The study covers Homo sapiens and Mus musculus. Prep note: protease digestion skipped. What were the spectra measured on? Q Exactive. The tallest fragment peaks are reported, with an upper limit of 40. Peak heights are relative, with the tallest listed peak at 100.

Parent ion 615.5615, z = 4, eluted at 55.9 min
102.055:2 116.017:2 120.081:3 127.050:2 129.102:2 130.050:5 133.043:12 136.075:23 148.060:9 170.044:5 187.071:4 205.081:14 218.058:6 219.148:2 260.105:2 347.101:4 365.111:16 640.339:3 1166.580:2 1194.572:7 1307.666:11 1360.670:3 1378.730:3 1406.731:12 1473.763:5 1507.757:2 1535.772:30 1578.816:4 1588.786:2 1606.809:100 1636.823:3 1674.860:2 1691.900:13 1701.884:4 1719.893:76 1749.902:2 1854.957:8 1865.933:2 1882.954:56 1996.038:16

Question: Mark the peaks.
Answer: 148.060: y1+ +E | 205.081: y2+ +G | 365.111: y3+ +C(+57.02) | 1194.572: b10+ | 1307.666: b11+ +L | 1406.731: b12+ +V | 1535.772: b13+ +E | 1606.809: b14+ +A | 1719.893: b15+ +L | 1882.954: b16+ +Y | 1996.038: b17+ +L | 130.050: y1-H2O+ | 187.071: y2-H2O+ | 347.101: y3-H2O+ | 1588.786: b14-H2O+ | 1701.884: b15-H2O+ | 1865.933: b16-NH3+ | 219.148: a2+ | 1166.580: a10+ | 1378.730: a12+ | 1578.816: a14+ | 1691.900: a15+ | 1854.957: a16+ | 218.058: internal C(+57.02)G | 260.105: internal VC(+57.02) | 102.055: imm. E | 120.081: imm. F | 133.043: imm. C(cam) | 136.075: imm. Y

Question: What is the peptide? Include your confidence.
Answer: FVKQHLC(+57.02)GSHLVEALYLVC(+57.02)GE
Confidence: 0.99

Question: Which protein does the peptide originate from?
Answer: Insulin-2 (Ins2, P01326, Mus musculus), residues 25 to 45.

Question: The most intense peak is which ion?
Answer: That's b14+ at m/z 1606.809, in other words the first 14 residues (FVKQHLCGSHLVEA), charge 1+.